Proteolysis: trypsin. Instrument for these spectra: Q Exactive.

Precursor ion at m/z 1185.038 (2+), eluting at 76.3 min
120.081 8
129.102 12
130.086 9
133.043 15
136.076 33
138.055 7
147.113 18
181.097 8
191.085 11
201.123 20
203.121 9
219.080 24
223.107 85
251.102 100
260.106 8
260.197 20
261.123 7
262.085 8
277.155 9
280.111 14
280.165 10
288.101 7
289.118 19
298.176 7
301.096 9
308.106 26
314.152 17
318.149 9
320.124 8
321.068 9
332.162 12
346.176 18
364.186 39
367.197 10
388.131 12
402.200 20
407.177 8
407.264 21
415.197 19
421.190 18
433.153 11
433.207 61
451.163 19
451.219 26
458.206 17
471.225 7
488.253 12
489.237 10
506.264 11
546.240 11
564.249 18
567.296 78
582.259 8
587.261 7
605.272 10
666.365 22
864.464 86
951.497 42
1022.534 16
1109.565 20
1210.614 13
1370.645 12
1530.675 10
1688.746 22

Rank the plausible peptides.
1. SYLSMVGTC(cam)C(cam)TSASPTVC(cam)FLK: 0.99

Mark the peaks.
120.081	immonium F
129.102	y1-H2O
130.086	y1-NH3
133.043	immonium C(cam)
136.076	immonium Y
147.113	y1
191.085	internal SM-CO
201.123	internal LS
219.080	internal SM
223.107	a2
251.102	b2
260.106	internal VC(cam)
260.197	y2
262.085	internal TC(cam)
277.155	internal YL
280.111	internal C(cam)F-CO
280.165	internal PTV-H2O
298.176	internal PTV
308.106	internal C(cam)F
314.152	internal LSM-H2O
318.149	internal SMV
321.068	internal C(cam)C(cam)
332.162	internal LSM
346.176	b3-H2O
364.186	b3
407.177	internal VC(cam)F
407.264	y3
421.190	internal C(cam)FL
433.207	b4-H2O
451.219	b4
458.206	internal PTVC(cam)
564.249	b5-H2O
567.296	y4
582.259	b5
605.272	internal PTVC(cam)F
666.365	y5
864.464	y7
951.497	y8
1022.534	y9
1109.565	y10
1210.614	y11
1370.645	y12
1530.675	y13
1688.746	y15

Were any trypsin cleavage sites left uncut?
Missed sites: 0.

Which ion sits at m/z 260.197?
The ion at m/z 260.197 is y2, corresponding to the last 2 residues (LK), charge 1+.

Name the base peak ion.
m/z: 251.102 | Ion: b2 | Description: the first 2 residues (SY), charge 1+

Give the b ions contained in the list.
b2, b3, b4 and b5.